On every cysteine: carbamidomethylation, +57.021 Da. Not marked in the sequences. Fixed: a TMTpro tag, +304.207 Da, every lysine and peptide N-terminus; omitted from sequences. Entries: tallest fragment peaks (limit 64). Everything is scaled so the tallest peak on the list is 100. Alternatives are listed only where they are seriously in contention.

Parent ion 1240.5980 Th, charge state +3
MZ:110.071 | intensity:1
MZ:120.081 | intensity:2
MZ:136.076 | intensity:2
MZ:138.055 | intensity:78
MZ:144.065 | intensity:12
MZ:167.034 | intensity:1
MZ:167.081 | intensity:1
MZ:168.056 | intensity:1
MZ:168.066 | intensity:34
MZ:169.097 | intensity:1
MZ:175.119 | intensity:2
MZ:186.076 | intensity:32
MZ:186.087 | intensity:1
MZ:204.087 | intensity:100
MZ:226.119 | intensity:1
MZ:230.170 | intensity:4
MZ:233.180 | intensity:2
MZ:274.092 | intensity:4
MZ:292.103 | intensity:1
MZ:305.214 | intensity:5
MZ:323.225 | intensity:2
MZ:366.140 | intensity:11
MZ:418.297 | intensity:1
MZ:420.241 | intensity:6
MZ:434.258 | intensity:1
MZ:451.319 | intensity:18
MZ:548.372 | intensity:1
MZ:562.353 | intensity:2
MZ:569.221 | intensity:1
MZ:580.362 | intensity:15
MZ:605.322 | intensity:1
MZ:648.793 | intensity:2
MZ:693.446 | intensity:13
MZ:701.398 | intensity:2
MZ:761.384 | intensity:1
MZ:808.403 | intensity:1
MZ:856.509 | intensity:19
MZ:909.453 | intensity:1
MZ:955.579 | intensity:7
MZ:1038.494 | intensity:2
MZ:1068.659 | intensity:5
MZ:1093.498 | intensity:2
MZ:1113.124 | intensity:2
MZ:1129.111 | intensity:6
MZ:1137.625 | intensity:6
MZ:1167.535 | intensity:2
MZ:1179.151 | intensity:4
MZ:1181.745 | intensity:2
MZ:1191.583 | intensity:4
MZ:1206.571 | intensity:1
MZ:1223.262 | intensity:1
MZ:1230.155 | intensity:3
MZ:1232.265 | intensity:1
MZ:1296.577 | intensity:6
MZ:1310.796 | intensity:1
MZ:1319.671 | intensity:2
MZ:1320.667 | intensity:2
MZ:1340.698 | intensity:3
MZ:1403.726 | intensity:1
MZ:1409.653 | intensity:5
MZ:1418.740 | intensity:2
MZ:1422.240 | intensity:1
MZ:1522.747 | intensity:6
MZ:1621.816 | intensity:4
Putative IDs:
1) DNATEEEILVYLEK plus an N-glycan near 1445 Da; its composition is open, taking the precursor as the M+1 isotope peak	0.90
Matched peaks: Imm-Y 136.076, HexNAc fragment 138.055, HexNAc fragment 144.065, HexNAc-2H2O 168.066, HexNAc-H2O 186.076, internal-NA 186.087, HexNAc 204.087, intact tag 305.214, HexHexNAc 366.140, b(1) 420.241, y(1) 451.319, y(2)-H2O 562.353, y(2) 580.362, b(3) 605.322, y(3) 693.446, y(4) 856.509, y(5) 955.579, y(6) 1068.659, b(7) 1093.498, Y0^2+ 1137.625, y(7) 1181.745, b(8) 1206.571, y(8) 1310.796, b(9) 1319.671, b(9) iso1 1320.667, Y2^2+ 1340.698, b(10) 1418.740

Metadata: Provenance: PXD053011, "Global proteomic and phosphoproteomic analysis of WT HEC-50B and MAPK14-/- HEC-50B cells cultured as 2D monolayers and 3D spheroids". The sample comes from Homo sapiens. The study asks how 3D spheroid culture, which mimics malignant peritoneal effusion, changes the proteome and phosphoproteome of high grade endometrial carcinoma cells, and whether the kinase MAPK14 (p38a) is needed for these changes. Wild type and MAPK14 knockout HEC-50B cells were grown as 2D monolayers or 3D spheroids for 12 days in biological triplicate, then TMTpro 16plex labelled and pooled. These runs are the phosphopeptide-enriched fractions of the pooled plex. Sample details: strain: HEC-50B; material: cells; time: 12 days culture; extract: phosphopeptides (Fe-NTA enrichment); mixed conditions: wild type and MAPK14 knockout, 2D monolayer and 3D spheroid; fraction: 1. Peptides were produced with trypsin as the protease. Tandem mass spectra were obtained on Orbitrap Exploris 480 by means of HCD fragmentation.